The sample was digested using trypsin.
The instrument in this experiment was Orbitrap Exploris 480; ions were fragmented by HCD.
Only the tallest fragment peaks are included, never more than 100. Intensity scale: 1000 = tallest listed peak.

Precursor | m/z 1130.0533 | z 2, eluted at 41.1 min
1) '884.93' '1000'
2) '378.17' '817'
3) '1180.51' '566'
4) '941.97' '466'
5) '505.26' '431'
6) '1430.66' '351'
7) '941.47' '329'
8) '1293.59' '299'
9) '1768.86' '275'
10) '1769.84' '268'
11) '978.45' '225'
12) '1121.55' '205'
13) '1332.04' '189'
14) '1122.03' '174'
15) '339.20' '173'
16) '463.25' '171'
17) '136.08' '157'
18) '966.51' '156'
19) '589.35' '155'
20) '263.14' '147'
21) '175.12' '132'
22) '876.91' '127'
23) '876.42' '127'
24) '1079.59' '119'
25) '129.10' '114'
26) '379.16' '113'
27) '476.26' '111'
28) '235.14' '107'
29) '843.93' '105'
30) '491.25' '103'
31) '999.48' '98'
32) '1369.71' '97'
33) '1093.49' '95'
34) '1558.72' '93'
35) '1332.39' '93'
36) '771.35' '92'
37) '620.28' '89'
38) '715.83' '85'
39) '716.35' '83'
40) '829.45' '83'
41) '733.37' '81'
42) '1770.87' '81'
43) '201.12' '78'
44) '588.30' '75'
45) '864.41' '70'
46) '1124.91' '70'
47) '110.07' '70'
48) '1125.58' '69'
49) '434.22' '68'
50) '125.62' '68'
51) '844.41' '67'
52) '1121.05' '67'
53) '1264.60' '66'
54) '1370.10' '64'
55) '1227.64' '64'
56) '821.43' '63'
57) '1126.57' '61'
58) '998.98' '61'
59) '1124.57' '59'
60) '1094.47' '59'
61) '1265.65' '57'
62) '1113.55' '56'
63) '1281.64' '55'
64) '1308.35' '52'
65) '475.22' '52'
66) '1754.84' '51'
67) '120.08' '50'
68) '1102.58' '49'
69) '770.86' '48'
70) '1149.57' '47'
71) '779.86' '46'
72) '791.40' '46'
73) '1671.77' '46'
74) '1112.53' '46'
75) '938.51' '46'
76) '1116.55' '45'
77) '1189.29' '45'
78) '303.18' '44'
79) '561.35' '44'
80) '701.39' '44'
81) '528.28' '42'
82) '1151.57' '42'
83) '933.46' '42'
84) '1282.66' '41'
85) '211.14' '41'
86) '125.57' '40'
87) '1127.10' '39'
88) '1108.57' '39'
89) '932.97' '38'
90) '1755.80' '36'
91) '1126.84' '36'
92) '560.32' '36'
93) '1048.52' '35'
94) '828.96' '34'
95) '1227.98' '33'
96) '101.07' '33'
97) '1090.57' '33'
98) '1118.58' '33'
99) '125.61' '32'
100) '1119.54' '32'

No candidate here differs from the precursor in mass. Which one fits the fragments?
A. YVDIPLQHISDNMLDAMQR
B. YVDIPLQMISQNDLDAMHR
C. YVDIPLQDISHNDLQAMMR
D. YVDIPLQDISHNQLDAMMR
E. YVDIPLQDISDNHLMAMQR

A. Looking at matched b and y ions, we get 31 for A, 17 for B, 21 for C, 21 for D and 21 for E.

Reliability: 99%
Interpreted peaks:
101.07  immonium Q
110.07  immonium H
136.08  immonium Y
175.12  y1
201.12  int IS
211.14  int IP
235.14  a2
263.14  b2
303.18  y2
339.20  int PLQ
378.17  b3
434.22  y3
463.25  a4
476.26  int PLQH
491.25  b4
505.26  y4
588.30  b5
589.35  int PLQHI
620.28  y5
701.39  b6
715.83  y12++
716.35  y6-NH3
733.37  y6
770.86  y13-H2O++
771.35  y13-NH3++
779.86  y13++
829.45  b7
864.41  y7
876.42  y15-NH3++
884.93  y15++
938.51  a8
941.47  y16++
941.97  y16++ isotope
966.51  b8
978.45  y8
998.98  y17++
999.48  y17++ isotope
1048.52  y18++
1079.59  b9
1093.49  y9
1121.05  prec-H2O++
1121.55  prec-NH3++
1180.51  y10
1281.64  b11
1293.59  y11
1430.66  y12
1558.72  y13
1671.77  y14
1754.84  b15
1768.86  y15